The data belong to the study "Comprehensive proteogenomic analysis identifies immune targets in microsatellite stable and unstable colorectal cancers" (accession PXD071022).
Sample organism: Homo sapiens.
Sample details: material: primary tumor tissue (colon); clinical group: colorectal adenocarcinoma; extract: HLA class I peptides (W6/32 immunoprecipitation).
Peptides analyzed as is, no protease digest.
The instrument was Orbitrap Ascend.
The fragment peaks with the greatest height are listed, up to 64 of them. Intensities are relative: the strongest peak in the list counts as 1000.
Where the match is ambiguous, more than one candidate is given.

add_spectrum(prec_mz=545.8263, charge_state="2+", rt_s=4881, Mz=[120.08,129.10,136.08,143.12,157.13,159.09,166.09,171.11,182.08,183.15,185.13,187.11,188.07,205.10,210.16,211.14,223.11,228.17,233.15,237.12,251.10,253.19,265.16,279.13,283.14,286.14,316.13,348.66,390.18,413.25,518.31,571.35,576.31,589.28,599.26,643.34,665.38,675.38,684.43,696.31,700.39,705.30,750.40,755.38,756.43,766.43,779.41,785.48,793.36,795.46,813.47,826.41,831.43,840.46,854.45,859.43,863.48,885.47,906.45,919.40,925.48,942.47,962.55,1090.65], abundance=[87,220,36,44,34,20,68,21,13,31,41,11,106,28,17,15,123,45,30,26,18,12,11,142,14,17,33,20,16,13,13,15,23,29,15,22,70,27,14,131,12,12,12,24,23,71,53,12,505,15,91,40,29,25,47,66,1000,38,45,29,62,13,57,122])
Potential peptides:
- KVPTFVRML - high
Chemical formula: C51H87N13O11S
Mass error: +1.1 ppm
Cleavages seen: 5 of 8
Residues the ladder does not order: V6-L9
Peaks accounted for:
518.31 y4
665.38 y5
766.43 y6
863.48 y7
962.55 y8
228.17 b2
210.16 b2-H2O
211.14 b2-NH3
1090.65 parent
120.08 F immonium